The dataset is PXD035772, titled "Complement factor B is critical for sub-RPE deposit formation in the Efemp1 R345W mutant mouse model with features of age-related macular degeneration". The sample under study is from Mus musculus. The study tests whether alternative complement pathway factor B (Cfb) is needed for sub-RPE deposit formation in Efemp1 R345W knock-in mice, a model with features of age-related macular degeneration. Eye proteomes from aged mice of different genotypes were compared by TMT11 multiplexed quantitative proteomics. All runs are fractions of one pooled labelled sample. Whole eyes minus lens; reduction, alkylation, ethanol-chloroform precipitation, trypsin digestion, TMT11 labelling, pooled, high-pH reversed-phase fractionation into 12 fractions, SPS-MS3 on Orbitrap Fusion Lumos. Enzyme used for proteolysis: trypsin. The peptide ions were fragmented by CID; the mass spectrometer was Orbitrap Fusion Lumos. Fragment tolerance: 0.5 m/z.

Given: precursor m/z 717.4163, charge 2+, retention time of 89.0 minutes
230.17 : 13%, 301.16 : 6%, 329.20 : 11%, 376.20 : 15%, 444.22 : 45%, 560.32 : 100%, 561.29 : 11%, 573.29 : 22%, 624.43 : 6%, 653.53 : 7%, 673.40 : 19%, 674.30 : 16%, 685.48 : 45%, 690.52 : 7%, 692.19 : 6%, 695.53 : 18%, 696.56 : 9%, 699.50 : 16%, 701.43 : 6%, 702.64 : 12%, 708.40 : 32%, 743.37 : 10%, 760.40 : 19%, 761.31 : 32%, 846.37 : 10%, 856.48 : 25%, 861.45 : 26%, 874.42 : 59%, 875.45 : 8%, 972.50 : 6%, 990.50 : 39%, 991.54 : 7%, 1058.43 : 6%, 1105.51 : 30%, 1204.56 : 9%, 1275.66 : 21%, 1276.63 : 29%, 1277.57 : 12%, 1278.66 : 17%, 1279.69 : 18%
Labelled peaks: 376.20: y1 | 560.32: y3 | 673.40: y4 | 760.40: y5 | 861.45: y6 | 990.50: y7 | 1105.51: y8 | 329.20: b1 | 444.22: b2 | 573.29: b3 | 761.31: b5 | 874.42: b6 | 1058.43: b8 | 972.50: y7-H2O | 856.48: b6-H2O | 301.16: a1 | 743.37: b5-H2O or y5-NH3 | 708.40: parent-H2O²⁺ | 561.29: y3 M+1 | 875.45: b6 M+1 | 991.54: y7 M+1
Plausible peptides:
  [+229.1629]-VDETSLPSK[+229.1629] (99%)
Modified residues: a TMT 6/10/11-plex tag on the N-terminus and a TMT 6/10/11-plex tag on K9
Mass error: +0.1 ppm
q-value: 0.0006
Stretches of unproven order: P7-S8